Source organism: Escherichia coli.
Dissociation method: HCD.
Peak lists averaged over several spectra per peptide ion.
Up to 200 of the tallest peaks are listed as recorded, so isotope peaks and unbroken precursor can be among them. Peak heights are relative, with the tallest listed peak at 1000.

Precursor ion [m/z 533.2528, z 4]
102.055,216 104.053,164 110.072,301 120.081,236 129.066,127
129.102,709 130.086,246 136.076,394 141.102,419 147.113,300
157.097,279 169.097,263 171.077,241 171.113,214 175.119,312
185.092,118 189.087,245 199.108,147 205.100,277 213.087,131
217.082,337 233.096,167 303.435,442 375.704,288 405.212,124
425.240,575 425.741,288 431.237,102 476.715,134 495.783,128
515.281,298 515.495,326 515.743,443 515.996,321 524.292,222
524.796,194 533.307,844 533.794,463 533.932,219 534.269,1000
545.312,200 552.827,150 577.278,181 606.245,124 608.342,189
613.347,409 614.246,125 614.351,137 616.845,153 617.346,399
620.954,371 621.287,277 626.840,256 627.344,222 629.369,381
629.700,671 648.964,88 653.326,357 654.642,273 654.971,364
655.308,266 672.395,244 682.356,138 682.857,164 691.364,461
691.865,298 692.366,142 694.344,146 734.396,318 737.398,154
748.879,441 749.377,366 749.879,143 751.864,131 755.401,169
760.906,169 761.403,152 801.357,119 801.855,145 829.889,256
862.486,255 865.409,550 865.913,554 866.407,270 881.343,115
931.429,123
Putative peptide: APTMAEMYRDDVHFYRK
Confidence: very strong
Monoisotopic mass: 2128.9823 Da
Order not fixed by the main ion series: E6-D11, F14-R16
Ion assignments:
- y1-H2O, 129.102
- y6++, 425.240
- y13++ M+1, 865.913
- y13++, 865.409
- y16++++ M+1, 515.743
- a2, 141.102
- y4, 613.347
- imm Y, 136.076
- y14+++, 620.954
- y15+++ M+1, 654.971
- y16++++, 515.495
- y16++++ M+2, 515.996
- imm H, 110.072
- y1, 147.113
- y5++, 375.704
- y6++ M+1, 425.741
- y14+++ M+1, 621.287
- y15+++, 654.642
- y13++ M+2, 866.407
- y15+++ M+2, 655.308
- b2, 169.097
- y12++, 829.889
- y1-NH3, 130.086
- imm F, 120.081
- imm E, 102.055
- y13+++, 577.278
- imm M, 104.053
- y4 M+1, 614.351